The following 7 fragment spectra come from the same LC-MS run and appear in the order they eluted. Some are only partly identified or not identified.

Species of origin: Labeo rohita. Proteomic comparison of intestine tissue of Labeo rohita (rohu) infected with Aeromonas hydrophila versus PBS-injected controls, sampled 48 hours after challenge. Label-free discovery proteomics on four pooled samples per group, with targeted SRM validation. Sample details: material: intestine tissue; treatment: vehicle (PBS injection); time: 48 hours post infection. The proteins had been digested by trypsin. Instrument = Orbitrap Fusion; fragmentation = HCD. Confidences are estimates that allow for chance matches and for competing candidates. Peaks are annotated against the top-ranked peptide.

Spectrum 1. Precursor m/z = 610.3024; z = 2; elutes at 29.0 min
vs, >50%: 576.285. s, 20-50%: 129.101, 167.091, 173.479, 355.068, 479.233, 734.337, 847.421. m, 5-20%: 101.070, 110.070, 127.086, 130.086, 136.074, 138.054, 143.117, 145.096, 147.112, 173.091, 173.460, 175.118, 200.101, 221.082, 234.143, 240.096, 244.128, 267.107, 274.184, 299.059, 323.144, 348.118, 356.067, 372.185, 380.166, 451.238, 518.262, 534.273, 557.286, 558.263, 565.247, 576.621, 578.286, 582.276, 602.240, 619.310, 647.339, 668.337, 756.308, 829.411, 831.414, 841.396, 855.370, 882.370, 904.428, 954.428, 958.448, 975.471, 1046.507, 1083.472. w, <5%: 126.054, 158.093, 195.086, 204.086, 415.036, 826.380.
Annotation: y1 at 175.118, y5 at 518.262, y6 at 619.310, y7 at 734.337, y8 at 847.421, y9 at 975.471, y10 at 1046.507, b2 at 173.091, b3 at 244.128, b4 at 372.185, y1-NH3 at 158.093, y8-H2O at 829.411, y9-NH3 at 958.448, y9-H2O²⁺ at 479.233, b9-H2O at 841.396, a2 at 145.096, immonium Q at 101.070
Putative peptide: TAAQLDTSAANR isolated at M+1 (prob. 0.90)
Modified residues: none | Theoretical neutral mass: 1217.6000 Da | Neutral mass: 1218.590 Da (M+1 peak)

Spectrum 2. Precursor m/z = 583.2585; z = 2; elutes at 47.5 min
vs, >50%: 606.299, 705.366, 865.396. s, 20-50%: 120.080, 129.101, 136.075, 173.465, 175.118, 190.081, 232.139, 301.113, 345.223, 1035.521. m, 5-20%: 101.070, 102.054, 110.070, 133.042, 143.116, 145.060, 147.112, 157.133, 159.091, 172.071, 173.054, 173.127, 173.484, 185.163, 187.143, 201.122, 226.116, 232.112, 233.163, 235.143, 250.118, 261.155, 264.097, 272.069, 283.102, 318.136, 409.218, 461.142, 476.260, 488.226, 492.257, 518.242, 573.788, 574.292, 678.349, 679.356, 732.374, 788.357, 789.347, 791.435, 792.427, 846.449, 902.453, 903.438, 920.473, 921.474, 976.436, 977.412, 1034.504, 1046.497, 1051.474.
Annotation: y1 at 175.118, y2 at 232.139, y3 at 345.223, y4 at 492.257, y5 at 606.299, y6 at 705.366, y7 at 865.396, b2 at 173.054, b3 at 301.113, b4 at 461.142, y8-NH3 at 976.436, b3-H2O at 283.102, a2 at 145.060, immonium Q at 101.070, immonium C(cam) at 133.042
Putative peptide: N[Deamidated]GQC[Carbamidomethyl]VNM[Oxidation]IGR (prob. 0.95); else NGQ[Deamidated]C[Carbamidomethyl]VNM[Oxidation]IGR (prob. 0.05)
These differ only in where the modification sits.
Modified residues: deamidation on N1, carbamidomethylation on C4 and oxidation on M7 | Theoretical neutral mass: 1164.5016 Da | Error: +0.7 ppm | Protein: Fibrillin-1 (ROHU_027527, A0A498M6Z5) | Neutral mass: 1164.502 Da

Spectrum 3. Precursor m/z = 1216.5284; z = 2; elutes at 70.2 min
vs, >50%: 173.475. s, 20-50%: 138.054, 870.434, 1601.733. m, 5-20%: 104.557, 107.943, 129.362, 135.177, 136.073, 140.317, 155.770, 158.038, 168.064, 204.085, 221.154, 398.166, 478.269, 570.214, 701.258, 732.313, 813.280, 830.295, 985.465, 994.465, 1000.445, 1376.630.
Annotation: y4 at 478.269, y7 at 870.434, y8 at 985.465, y14 at 1601.733, b7 at 701.258, b8 at 830.295, b8-NH3 at 813.280, int PGNE at 398.166, immonium Y at 136.073
Putative peptide: MEDGPGNEPEGSFVDYQTTMVK isolated at M+1 (prob. 0.60)
Neutral mass: 2431.042 Da (M+1 peak)

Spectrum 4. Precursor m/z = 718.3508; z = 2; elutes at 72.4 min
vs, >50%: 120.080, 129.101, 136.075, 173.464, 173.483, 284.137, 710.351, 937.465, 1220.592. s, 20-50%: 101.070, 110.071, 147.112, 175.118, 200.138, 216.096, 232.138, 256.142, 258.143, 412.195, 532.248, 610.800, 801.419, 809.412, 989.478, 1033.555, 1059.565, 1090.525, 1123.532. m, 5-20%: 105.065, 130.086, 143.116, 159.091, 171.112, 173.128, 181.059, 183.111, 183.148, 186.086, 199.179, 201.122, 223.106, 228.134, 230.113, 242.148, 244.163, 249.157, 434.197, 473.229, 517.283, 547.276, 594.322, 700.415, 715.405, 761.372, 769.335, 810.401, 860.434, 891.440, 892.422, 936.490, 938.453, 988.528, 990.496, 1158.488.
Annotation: y1 at 175.118, y2 at 232.138, y4 at 434.197, y5 at 547.276, y6 at 710.351, y7 at 809.412, y8 at 937.465, y9 at 1123.532, y10 at 1220.592, y10²⁺ at 610.800, b2 at 216.096, int QPW at 412.195, immonium Q at 101.070, immonium Y at 136.075, immonium W at 159.091
Putative peptide: SQPWQVYLSDGR (prob. 0.99)
Modified residues: none | Theoretical neutral mass: 1434.6892 Da | Error: -1.5 ppm | Protein: trypsin (H4Q32_027918, A0ABQ8LE24) | Neutral mass: 1434.687 Da

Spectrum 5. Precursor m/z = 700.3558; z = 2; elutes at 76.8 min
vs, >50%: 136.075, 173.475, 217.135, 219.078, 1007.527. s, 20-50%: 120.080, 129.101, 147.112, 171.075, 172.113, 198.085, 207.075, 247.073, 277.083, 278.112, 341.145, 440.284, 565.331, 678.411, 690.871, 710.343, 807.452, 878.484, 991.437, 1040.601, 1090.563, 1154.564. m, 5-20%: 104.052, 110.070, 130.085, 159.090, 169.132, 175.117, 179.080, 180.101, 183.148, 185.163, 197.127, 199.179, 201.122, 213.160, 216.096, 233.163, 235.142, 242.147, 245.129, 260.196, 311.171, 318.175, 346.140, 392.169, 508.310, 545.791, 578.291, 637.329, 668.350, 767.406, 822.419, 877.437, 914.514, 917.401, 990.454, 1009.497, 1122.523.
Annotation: y1 at 147.112, y2 at 260.196, y4 at 508.310, y5 at 565.331, y6 at 678.411, y7 at 807.452, y8 at 878.484, y9 at 1007.527, y10 at 1154.564, b2 at 245.129, b3 at 392.169, y1-H2O at 129.101, y1-NH3 at 130.085, y10-CH4SO at 1090.563, a2 at 217.135, immonium M at 104.052, immonium F at 120.080
Putative peptide: MLM[Oxidation]EAELGTFLK isolated at M+1 (prob. 0.99)
Modified residues: oxidation on M3 | Theoretical neutral mass: 1397.6935 Da | Neutral mass: 1398.697 Da (M+1 peak)

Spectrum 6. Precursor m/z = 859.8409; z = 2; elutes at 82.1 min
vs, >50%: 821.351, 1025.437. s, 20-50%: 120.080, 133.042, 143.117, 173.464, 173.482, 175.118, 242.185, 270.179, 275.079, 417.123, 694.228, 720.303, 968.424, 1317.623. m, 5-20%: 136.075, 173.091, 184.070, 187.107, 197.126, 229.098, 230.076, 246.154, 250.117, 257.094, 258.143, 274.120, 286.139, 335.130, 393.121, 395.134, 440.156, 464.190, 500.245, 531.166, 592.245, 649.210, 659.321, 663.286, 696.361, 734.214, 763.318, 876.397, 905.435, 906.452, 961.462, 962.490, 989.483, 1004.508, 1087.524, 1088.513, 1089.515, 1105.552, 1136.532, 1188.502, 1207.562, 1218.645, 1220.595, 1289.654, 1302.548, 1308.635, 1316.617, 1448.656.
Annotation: y1 at 175.118, y3 at 464.190, y4 at 592.245, y5 at 663.286, y6 at 720.303, y7 at 821.351, y8 at 968.424, y9 at 1025.437, y10 at 1188.502, y11 at 1302.548, b2 at 257.094, b3 at 417.123, b4 at 531.166, b5 at 694.228, b6-NH3 at 734.214, a2 at 229.098, int LC[Carbamidomethyl] at 274.120, int C[Carbamidomethyl]N at 275.079, int NYG at 335.130, immonium F at 120.080, immonium C(cam) at 133.042, immonium Y at 136.075
Putative peptide: C[Pyro-carbamidomethyl]LC[Carbamidomethyl]NYGFTGAQC[Carbamidomethyl]ER (prob. 0.75)
Neutral mass: 1717.667 Da

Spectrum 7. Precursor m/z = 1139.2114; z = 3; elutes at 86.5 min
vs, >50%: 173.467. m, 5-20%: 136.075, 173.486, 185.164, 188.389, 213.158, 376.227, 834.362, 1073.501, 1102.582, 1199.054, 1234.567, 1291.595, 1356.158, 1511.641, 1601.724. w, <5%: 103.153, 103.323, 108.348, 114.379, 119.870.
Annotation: y21²⁺ at 1199.054, y22²⁺ at 1234.567, y30²⁺ at 1601.724, b2 at 213.158, b3 at 376.227, a2 at 185.164, immonium Y at 136.075
Putative peptide: IVYGGGASEIAC[Carbamidomethyl]ALAVNEAADKC[Carbamidomethyl]PSLEQYAMR isolated at M+1 (prob. 0.60)
Neutral mass: 3414.612 Da (M+1 peak)